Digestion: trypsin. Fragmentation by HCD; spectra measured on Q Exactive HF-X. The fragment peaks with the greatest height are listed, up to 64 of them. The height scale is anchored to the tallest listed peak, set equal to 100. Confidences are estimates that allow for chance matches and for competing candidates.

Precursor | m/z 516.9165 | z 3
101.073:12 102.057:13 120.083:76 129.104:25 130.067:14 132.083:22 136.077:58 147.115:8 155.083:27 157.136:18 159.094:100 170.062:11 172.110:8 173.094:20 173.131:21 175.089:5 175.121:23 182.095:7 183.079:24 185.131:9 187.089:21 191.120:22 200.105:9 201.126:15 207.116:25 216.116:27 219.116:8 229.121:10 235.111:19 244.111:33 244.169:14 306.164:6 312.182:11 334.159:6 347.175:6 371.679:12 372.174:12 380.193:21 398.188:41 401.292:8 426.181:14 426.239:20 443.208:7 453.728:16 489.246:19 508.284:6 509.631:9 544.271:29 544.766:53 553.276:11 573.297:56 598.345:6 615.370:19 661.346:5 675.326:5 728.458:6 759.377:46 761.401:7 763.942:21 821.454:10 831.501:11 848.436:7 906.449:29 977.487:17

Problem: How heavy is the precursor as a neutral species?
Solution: Mass (neutral) 1547.728 Da, computed as (m/z − 1.00728) × 3.

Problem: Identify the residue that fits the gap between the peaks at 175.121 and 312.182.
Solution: The spacing comes out at 137.061. That corresponds to histidine (H), residue mass 137.059.

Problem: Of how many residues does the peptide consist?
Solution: Number of residues: 12.

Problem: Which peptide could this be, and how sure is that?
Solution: EAGWQAFWFNHR
Estimated probability: 99%

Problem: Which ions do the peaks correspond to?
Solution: immonium W 159.094 | immonium F 120.083 | y4 573.297 | y8-NH3^2 544.766 | y5 759.377 | internal GW 244.111 | y6 906.449 | internal GW-CO 216.116 | b2-H2O 183.079 | y1 175.121 | internal AF-CO 191.120 | y5^2 380.193 | a2 173.094 | y7^2 489.246 | y7 977.487 | y6^2 453.728 | b4-H2O 426.181 | a1 102.057 | y5-NH3^2 371.679 | immonium Q 101.073 | internal GWQ 372.174 | y2 312.182 | y8^2 553.276 | internal QA 200.105 | internal QA-CO 172.110 | internal AF 219.116 | internal AGWQ 443.208 | internal QAF 347.175 | internal FW 334.159 | internal FW-CO 306.164